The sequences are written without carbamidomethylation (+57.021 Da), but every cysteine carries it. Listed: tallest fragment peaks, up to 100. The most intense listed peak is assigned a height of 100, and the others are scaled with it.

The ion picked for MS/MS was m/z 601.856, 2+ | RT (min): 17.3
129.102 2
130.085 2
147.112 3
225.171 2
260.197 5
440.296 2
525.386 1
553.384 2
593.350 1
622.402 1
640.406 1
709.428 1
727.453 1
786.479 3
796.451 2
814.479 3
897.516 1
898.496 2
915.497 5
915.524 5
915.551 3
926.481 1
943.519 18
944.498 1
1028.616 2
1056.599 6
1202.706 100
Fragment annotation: 129.102 = y1-H2O, 130.085 = y1-NH3, 147.112 = y1, 260.197 = y2, 440.296 = b4, 525.386 = a5, 553.384 = b5, 593.350 = prec-NH3^2, 622.402 = b6-H2O, 640.406 = b6, 709.428 = b7-H2O, 727.453 = b7, 786.479 = a8, 814.479 = b8, 915.524 = y9-H2O, 926.481 = b9-NH3, 943.519 = b9, 1028.616 = y10-H2O, 1056.599 = b10, 1202.706 = prec
Suggested sequence: RLLGLSSSELK, 0.99
Formula: C52H95N15O17; Share of listed intensity explained: 91%; Backbone bonds with an ion: 7 of 10; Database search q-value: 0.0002; Measured neutral mass: 1201.697 Da; Order not shown by the fragments: R1-G4

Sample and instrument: Experimental condition: organism: Mycobacterium bovis BCG; medium: Sauton medium; extract: SDS-PAGE gel band, in-gel trypsin digest. The sample was digested using trypsin. Instrument | TripleTOF 5600.